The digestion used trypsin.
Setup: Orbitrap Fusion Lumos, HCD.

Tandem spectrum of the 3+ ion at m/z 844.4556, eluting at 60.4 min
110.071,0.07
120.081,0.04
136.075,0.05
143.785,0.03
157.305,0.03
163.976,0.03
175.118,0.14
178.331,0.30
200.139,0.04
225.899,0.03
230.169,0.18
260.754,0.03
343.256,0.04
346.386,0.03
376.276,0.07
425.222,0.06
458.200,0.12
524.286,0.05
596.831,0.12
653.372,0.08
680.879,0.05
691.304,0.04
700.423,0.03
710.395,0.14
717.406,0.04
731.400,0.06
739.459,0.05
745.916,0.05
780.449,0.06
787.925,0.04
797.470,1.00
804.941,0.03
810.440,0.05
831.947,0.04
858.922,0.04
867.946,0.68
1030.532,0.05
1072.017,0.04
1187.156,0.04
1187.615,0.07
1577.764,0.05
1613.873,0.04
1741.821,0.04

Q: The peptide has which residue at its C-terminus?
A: Arginine [R].

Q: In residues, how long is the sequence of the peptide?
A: Residues: 20.

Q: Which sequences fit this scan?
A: ARDDYK(+229.16)TLINAEDPPMVVVR (99%)

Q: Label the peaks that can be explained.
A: 175.118 y1; 700.423 y6; 797.470 y7; 458.200 b4; 596.831 b8++; 653.372 b9++; 710.395 b10++; 745.916 b11++; 810.440 b12++; 867.946 b13++; 1030.532 b16++; 780.449 y7-NH3; 425.222 PPMV internal; 136.075 imm Y; 230.169 cleaved tag

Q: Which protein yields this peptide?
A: Ras GTPase-activating-like protein IQGAP1 (IQGAP1, P46940), residues 851 to 870.

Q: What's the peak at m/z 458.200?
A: The peak at m/z 458.200 belongs to b4, i.e. the first 4 residues (ARDD), charge 1+.